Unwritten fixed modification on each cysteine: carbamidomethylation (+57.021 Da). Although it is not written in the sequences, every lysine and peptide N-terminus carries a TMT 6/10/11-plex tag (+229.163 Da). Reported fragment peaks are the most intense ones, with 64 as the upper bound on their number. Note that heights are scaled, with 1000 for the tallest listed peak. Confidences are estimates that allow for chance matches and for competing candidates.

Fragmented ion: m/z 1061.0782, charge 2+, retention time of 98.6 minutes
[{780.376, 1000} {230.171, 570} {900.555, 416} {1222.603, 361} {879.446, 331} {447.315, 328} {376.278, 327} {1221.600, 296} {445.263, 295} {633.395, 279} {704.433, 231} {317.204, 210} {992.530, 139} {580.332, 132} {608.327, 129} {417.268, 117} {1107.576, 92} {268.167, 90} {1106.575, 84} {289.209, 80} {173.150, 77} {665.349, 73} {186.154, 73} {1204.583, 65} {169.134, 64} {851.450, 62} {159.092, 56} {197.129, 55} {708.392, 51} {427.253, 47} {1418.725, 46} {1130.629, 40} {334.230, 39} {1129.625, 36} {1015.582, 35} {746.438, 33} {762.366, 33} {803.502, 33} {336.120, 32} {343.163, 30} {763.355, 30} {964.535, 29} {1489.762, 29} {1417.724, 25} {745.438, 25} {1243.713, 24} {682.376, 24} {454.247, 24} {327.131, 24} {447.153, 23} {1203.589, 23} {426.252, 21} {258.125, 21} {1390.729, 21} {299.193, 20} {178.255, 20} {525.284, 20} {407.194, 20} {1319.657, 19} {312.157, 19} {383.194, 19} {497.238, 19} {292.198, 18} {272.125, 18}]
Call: SQYGDVINDPVAWAK (99%)
Modified residues: only the fixed ones; Monoisotopic mass: 2120.1308 Da; Precursor error: +5.2 ppm; Explained intensity: 91%; Source protein: CO dehydrogenase/acetyl-CoA synthase delta subunit, TIM barrel (Dhaf_2793, B8FX98); Residues: 73-87; Taxon: Desulfitobacterium hafniense; Order not fixed by the main ion series: none
What each peak is:
[{780.376, 1000}[b5] {230.171, 570}[intact tag] {900.555, 416}[y6] {1222.603, 361}[b9 isotope] {879.446, 331}[b6] {447.315, 328}[y2] {376.278, 327}[y1] {1221.600, 296}[b9] {445.263, 295}[b2] {633.395, 279}[y3] {704.433, 231}[y4] {317.204, 210}[b1] {992.530, 139}[b7] {580.332, 132}[a3] {608.327, 129}[b3] {417.268, 117}[a2] {1107.576, 92}[b8 isotope] {268.167, 90}[internal PVA] {1106.575, 84}[b8] {289.209, 80}[a1] {173.150, 77}[unassigned] {665.349, 73}[b4] {186.154, 73}[unassigned] {1204.583, 65}[b9-NH3] {169.134, 64}[internal PV-CO] {851.450, 62}[a6] {159.092, 56}[immonium W] {197.129, 55}[internal PV] {708.392, 51}[unassigned] {427.253, 47}[b2-H2O] {1418.725, 46}[unassigned] {1130.629, 40}[y8 isotope] {334.230, 39}[unassigned] {1129.625, 36}[y8] {1015.582, 35}[y7] {746.438, 33}[unassigned] {762.366, 33}[b5-H2O] {803.502, 33}[y5] {336.120, 32}[internal YGD] {343.163, 30}[internal IND] {763.355, 30}[b5-NH3] {964.535, 29}[a7] {1489.762, 29}[unassigned] {1417.724, 25}[b11] {745.438, 25}[unassigned] {1243.713, 24}[unassigned] {682.376, 24}[unassigned] {454.247, 24}[internal PVAW] {327.131, 24}[internal NDP] {447.153, 23}[unassigned] {1203.589, 23}[b9-H2O] {426.252, 21}[unassigned] {258.125, 21}[internal AW] {1390.729, 21}[unassigned] {299.193, 20}[unassigned] {178.255, 20}[unassigned] {525.284, 20}[internal PVAWA] {407.194, 20}[unassigned] {1319.657, 19}[unassigned] {312.157, 19}[internal DPV] {383.194, 19}[internal DPVA] {497.238, 19}[unassigned] {292.198, 18}[unassigned] {272.125, 18}[internal GDV]]

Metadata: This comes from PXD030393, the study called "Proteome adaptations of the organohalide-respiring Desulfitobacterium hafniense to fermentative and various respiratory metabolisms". The sample was taken from Desulfitobacterium hafniense DCB-2. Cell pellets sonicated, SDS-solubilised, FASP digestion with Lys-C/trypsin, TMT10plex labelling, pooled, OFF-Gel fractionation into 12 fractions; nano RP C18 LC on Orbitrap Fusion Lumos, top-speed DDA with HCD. The sample: strain: DCB-2; material: cells; extract: OFF-Gel peptide fraction; fraction: 01. For digestion, trypsin was used. Fragmentation by HCD; spectra measured on Orbitrap Fusion Lumos.